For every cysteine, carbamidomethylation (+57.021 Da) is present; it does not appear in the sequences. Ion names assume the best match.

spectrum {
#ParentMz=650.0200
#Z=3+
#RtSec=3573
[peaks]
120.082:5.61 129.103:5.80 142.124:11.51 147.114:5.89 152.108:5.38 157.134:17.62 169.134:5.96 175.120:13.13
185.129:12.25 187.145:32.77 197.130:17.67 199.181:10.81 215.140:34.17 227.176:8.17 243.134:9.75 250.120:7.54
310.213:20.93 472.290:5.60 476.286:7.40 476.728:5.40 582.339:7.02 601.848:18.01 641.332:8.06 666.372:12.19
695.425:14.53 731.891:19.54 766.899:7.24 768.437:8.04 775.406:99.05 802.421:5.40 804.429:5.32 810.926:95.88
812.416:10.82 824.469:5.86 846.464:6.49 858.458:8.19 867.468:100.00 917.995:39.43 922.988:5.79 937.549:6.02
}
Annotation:
* 175.120 = y1
* 476.286 = y4
* 846.464 = y7
* 601.848 = y10^2+
* 666.372 = y11^2+
* 731.891 = y12^2+
* 775.406 = y13^2+
* 810.926 = y14^2+
* 867.468 = y15^2+
* 917.995 = y16^2+
* 215.140 = b2
* 766.899 = y13-NH3^2+
* 802.421 = y14-NH3^2+
* 858.458 = y15-H2O^2+
* 197.130 = b2-H2O
* 310.213 = b3-H2O
* 187.145 = a2
* 157.134 = int LA-CO
* 185.129 = int LA
Plausible peptides: {"LTLASMETRVLQETISR": "90%"}
Modifications: none; Formula: C82H146N24O28S; Precursor error: -4.0 ppm; Share of listed intensity explained: 78%; From protein: Photoreceptor-specific nuclear receptor (NR2E3, Q9Y5X4); Residues: 293-309; Order not fixed by the main ion series: T8-V10, L11-E13, T14-S16

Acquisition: The sample comes from Homo sapiens. The proteins underwent trypsin digestion. Fragmentation was carried out by HCD.